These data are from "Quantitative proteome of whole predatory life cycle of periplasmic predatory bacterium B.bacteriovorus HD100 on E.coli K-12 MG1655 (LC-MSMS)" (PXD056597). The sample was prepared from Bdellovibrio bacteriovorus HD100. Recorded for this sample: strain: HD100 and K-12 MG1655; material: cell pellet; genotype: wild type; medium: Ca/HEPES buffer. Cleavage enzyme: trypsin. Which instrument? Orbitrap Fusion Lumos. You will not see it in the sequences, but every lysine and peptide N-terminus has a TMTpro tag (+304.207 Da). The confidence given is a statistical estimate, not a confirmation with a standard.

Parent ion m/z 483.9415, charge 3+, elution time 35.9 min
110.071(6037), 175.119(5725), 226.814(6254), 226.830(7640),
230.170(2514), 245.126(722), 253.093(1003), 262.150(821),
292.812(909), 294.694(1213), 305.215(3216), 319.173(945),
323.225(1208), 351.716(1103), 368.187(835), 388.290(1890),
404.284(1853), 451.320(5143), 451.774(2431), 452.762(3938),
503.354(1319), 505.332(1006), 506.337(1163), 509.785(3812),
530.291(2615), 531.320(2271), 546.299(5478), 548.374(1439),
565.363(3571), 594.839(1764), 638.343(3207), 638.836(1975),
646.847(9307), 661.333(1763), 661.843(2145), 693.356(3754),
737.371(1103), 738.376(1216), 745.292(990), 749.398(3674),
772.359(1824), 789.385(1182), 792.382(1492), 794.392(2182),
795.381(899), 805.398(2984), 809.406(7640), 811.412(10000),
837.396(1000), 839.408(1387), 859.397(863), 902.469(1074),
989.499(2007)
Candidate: RSLQDNLGSR 99%
Theoretical neutral mass: 1448.8020 Da; Error: +0.4 ppm; Share of listed intensity explained: 25%; Protein: Glycine zipper 2TM domain-containing protein (Bd1047, Q6MP21); Neutral mass: 1448.803 Da
Ion assignments:
175.119  y1
245.126  y2-NH3
262.150  y2
305.215  intact tag
319.173  y3
452.762  b5++
509.785  b6++
531.320  b2-NH3
546.299  y5
594.839  b8++
661.333  y6
772.359  y7-NH3
789.385  y7
902.469  y8
989.499  y9